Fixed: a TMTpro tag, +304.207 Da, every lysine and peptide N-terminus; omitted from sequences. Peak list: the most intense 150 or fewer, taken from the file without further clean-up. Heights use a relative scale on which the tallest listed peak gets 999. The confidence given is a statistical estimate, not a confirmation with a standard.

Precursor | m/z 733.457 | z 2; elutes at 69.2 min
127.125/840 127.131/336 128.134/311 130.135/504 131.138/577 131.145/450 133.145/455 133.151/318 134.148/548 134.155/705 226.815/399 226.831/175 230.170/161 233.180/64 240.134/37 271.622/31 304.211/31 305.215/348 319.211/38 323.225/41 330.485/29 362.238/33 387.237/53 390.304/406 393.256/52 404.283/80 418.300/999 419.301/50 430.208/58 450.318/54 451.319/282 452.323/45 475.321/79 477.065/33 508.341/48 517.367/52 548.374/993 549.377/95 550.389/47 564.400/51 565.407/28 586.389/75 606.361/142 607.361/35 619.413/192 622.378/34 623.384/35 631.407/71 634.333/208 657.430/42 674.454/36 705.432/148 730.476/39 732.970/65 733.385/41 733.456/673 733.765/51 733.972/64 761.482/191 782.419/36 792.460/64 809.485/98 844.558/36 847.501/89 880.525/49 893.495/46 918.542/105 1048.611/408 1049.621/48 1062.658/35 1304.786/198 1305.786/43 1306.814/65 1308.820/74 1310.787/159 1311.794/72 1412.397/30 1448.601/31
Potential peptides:
#1 IPAAW[Trp->Kynurenin]APK, probable
Modifications: oxidation to kynurenine on W5
Calculated monoisotopic mass: 1464.8950 Da
Cleavages seen: 6 of 7
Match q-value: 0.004
Protein's organism: Bdellovibrio bacteriovorus
Order not shown by the fragments: P2-A3
Matched peaks: 451.319 y1, 548.374 y2, 619.413 y3, 809.485 y4, 880.525 y5, 1048.611 y7, 418.300 b1, 586.389 b3, 657.430 b4, 847.501 b5, 918.542 b6, 792.460 y4-NH3, 390.304 a1, 733.456 parent++, 240.134 int PAA, 430.208 int PAAW[Trp->Kynurenin], 305.215 tag ion, 127.125 reporter, 127.131 reporter, 128.134 reporter, 130.135 reporter, 131.138 reporter, 131.145 reporter, 133.145 reporter, 133.151 reporter, 134.148 reporter, 134.155 reporter, 419.301 b1 isotope, 452.323 y1 isotope, 549.377 y2 isotope, 1049.621 y7 isotope

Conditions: The protein sample was treated with trypsin for digestion. Data were collected on Orbitrap Fusion Lumos.